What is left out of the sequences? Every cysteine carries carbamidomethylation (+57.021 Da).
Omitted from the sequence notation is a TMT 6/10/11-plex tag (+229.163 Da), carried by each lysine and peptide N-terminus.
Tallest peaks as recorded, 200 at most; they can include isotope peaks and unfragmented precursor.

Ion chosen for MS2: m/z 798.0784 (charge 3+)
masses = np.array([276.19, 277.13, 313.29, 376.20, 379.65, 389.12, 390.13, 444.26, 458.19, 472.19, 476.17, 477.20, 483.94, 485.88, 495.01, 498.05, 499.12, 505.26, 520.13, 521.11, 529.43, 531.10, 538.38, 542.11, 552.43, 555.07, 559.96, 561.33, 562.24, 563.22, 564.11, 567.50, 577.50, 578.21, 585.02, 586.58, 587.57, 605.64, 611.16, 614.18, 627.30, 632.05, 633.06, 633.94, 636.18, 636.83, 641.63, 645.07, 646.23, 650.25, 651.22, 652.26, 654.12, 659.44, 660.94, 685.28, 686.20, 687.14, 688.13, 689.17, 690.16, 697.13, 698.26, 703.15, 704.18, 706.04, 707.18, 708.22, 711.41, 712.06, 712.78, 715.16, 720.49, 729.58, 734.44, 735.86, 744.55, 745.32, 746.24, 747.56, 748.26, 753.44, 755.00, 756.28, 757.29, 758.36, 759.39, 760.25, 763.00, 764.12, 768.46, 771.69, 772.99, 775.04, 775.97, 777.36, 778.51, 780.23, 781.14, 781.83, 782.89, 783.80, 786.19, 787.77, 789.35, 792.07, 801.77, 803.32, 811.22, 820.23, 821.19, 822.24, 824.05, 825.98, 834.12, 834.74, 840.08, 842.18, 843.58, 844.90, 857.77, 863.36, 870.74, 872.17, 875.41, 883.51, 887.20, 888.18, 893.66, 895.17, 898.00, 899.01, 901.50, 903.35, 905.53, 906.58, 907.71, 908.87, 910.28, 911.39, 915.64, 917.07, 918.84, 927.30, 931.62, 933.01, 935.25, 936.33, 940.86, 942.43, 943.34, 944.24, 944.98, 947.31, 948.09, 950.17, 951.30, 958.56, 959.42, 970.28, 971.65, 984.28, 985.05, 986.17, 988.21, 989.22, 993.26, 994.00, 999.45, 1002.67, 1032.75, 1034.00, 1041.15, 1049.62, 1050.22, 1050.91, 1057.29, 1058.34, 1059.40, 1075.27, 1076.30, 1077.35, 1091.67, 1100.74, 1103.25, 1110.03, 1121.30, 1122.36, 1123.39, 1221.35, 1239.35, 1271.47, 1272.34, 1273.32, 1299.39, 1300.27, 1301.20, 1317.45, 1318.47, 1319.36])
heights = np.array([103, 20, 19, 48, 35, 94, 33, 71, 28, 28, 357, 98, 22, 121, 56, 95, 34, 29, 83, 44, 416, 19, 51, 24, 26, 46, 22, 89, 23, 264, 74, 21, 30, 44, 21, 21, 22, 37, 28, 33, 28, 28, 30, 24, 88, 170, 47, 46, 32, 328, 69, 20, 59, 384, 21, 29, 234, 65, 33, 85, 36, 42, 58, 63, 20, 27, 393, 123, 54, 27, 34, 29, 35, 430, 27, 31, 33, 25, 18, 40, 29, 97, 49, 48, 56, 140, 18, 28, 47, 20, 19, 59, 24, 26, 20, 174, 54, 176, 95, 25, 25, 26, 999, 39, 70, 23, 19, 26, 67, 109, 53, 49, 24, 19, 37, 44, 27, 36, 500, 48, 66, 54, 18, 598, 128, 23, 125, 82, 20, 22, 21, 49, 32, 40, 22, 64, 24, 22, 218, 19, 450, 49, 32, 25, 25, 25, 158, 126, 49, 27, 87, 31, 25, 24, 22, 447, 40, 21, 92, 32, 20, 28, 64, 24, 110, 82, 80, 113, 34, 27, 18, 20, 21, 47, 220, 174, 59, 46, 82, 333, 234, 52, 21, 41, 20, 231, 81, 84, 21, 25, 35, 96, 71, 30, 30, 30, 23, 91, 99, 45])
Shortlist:
1) TAQDLETSPVWDLGSSSLTR - confident, 99%
PTMs: only the fixed ones
Formula: C100[13C]4H167N26[15N]O37
Calculated monoisotopic mass: 2391.2121 Da
Share of listed intensity explained: 40%
Cleavages seen: 13 of 19
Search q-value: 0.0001
From protein: Protein transport protein Sec16A (Sec16a, E9QAT4)
Position in protein: 2079-2098
Precursor neutral mass: 2391.213 Da
Order taken from the database: T1-L5, T7-S8, P9-V10
Ion assignments: 276.19 y2 | 389.12 y3 | 390.13 y3 isotope | 476.17 y4 | 477.20 y4 isotope | 561.33 y10 2+ | 563.22 y5 | 564.11 y5 isotope | 636.83 b10 2+ | 650.25 y6 | 651.22 y6 isotope | 659.44 y12 2+ | 689.17 y7-H2O | 690.16 y7-H2O isotope | 707.18 y7 | 708.22 y7 isotope | 729.58 b11 2+ | 753.44 y14 2+ | 758.36 b5 | 759.39 b5 isotope | 820.23 y8 | 821.19 y8 isotope | 843.58 b13 2+ | 872.17 b14 2+ | 915.64 b15 2+ | 935.25 y9 | 950.17 b16-H2O 2+ | 959.42 b16 2+ | 1059.40 b18 2+ | 1110.03 b19 2+ | 1271.47 b10 | 1272.34 b10 isotope | 1317.45 y12

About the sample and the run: This one is from Mus musculus. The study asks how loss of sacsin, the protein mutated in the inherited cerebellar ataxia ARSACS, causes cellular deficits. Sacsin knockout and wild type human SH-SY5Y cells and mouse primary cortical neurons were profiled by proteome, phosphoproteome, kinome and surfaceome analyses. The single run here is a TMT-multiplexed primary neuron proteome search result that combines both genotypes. The protease used was trypsin. Note that fragmentation was by CID. Fragment m/z values are accurate only to about 0.5.